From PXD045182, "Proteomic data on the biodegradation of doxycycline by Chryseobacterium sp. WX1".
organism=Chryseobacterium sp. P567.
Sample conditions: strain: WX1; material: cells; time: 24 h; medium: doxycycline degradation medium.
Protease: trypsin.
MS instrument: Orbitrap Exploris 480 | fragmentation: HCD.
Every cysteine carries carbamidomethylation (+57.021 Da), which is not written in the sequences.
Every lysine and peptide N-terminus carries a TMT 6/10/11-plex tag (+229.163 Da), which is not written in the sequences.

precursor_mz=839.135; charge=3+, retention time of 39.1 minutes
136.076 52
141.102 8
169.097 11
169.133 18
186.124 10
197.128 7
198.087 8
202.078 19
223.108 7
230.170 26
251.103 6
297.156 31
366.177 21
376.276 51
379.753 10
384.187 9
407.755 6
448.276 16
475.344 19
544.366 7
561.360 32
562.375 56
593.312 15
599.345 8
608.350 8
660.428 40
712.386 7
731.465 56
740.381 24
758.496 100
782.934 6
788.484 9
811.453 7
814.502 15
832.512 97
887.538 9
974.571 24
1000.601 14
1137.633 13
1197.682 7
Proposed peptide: FAIVATPAQSYYSEPVSVK
ID confidence: 99%
Elemental formula: C112[13C]8H185N23[15N]2O33
Intensity explained: 83%
Protein match: Branched-chain-amino-acid aminotransferase (EU348_21215, A0A411DT64)
Protein positions: 154-172
Observed mass: 2514.383 Da
Assigned peaks:
| m/z | ion |
|---|---|
| 376.276 | y1 |
| 475.344 | y2 |
| 562.375 | y3 |
| 758.496 | y5 |
| 379.753 | y5^2 |
| 887.538 | y6 |
| 974.571 | y7 |
| 1137.633 | y8 |
| 448.276 | b2 |
| 561.360 | b3 |
| 660.428 | b4 |
| 731.465 | b5 |
| 832.512 | b6 |
| 1000.601 | b8 |
| 544.366 | y3-H2O |
| 814.502 | b6-H2O |
| 1197.682 | b10-H2O |
| 141.102 | PA-CO internal |
| 169.097 | PA internal |
| 169.133 | PV-CO internal |
| 197.128 | PV internal |
| 223.108 | SY-CO internal |
| 251.103 | SY internal |
| 297.156 | PAQ internal |
| 384.187 | PAQS internal |
| 136.076 | Y immonium |
| 230.170 | tag ion |